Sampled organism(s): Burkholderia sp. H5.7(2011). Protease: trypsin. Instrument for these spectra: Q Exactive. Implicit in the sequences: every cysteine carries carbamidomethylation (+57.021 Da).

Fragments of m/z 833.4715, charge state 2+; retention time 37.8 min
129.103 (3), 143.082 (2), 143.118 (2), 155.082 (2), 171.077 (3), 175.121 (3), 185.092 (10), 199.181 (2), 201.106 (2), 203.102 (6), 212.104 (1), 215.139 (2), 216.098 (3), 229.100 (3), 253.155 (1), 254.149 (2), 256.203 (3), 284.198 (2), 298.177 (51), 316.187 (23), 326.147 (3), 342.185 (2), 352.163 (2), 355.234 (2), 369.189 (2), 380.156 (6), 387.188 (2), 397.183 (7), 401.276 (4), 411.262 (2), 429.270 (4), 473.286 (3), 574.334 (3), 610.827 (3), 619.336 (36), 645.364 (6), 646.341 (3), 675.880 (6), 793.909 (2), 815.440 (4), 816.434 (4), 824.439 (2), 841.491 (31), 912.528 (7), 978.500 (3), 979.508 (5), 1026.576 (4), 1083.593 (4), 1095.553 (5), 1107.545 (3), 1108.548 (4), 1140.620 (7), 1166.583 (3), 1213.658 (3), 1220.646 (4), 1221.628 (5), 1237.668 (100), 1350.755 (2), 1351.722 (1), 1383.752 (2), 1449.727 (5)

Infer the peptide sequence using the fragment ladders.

Given a precursor m/z of 833.4715 and a charge of 2+, the neutral mass equals 1664.928 Da.

The y-ion series, read from the C-terminus, with a start of 19.018 (water plus a proton):
y1 175.121: +156.103 = R
y? 473.286: +298.165 = unidentified residues
y? 574.334: +101.048 = T
y? 645.364: +71.030 = A
y? 841.491: +196.127 = a gap that may be P + V (this step gives no order)
y? 912.528: +71.037 = A
y? 1026.576: +114.048 = N
y? 1083.593: +57.017 = G
y? 1140.620: +57.027 = G
y? 1237.668: +97.048 = P
y? 1350.755: +113.087 = L/I
Interval from the last y ion to the full peptide (MH+): 315.18 = unidentified residues

The b ions, taken from the N-terminus, build up from a proton (1.007):
b2 203.102: +202.095 = a gap that may be A + M, or T + T (this step gives no order)
b3 316.187: +113.085 = L/I
b4 429.270: +113.083 = L/I

That gives {202.095}LLPGGNA{196.127}AT{298.165}R; these steps do not settle the rest. Any L could be I.

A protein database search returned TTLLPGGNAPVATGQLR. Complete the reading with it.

TT accounts for the 202.095 gap (calc. 202.095).
PV accounts for the 196.127 gap (calc. 196.121).
GQL accounts for the 298.165 gap (calc. 298.164).
Calculated mass 1664.921 Da; observed 1664.928 Da.

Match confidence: 99%
Fragment assignments:
y13: 1237.668
b3-18: 298.177
y13^2: 619.336
y8: 841.491
b3: 316.187
b2-18: 185.092
y12: 1140.620
y9: 912.528
internal-PGGNA: 397.183
b2: 203.102
y6: 645.364
y14^2: 675.880
y13-17: 1220.646
y11: 1083.593
a4: 401.276
b4: 429.270
y10: 1026.576
y1: 175.121
y13-17^2: 610.827
y4: 473.286
y5: 574.334
internal-PGGN: 326.147
y14: 1350.755
internal-TL: 215.139
b4-18: 411.262
internal-PG: 155.082
internal-PGG: 212.104